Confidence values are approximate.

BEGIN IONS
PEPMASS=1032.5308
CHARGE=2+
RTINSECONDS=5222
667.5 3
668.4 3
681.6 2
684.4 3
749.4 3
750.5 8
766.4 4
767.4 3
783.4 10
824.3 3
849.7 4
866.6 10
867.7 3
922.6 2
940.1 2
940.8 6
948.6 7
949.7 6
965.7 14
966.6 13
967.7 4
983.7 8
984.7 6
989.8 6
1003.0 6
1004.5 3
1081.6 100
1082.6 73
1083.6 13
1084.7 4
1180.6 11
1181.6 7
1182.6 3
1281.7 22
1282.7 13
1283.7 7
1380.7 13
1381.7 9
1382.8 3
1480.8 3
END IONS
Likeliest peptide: K(+43.01)INDAVVTVPAYFNDAQR, very low
Neutral mass: 2063.047 Da
Fragment assignments: 1081.6 is y9, 1082.6 is y9+i, 1281.7 is y11, 965.7 is b9-H2O, 1282.7 is y11+i, 1380.7 is y12, 1180.6 is y10, 783.4 is b7, 866.6 is b8-H2O, 1381.7 is y12+i, 983.7 is b9, 750.5 is y6, 1181.6 is y10+i, 984.7 is b9+i, 766.4 is b7-NH3, 684.4 is b6, 667.5 is b6-NH3

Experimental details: The study's record names Triticum aestivum and [Pennisetum] glaucum subsp. monodii. Comparative physiological and proteomic study of drought stress responses in drought-tolerant and susceptible genotypes of pearl millet (843-22B, ICTP8203) and wheat (White Fife, TRI 5630). Roots, leaves and seeds were collected from well-watered control and drought-stressed plants with four biological replicates per condition to define stay-green and senescence proteome signatures. SDS/phenol protein extraction, SDS-PAGE pre-fractionation, in-gel trypsin digestion; 1 µg peptides on EASY-Spray C18 50 cm column, 90 min gradient, nESI-MS/MS on LTQ Orbitrap Elite, top-20 CID data-dependent acquisition; NSAF label-free quantification. Recorded for this sample: extract: total protein, SDS-PAGE pre-fractionated, in-gel tryptic digest. The protein sample was treated with trypsin for digestion. Data were collected with CID fragmentation on LTQ Orbitrap Elite. The fragment scans are low resolution (about ±0.5 m/z).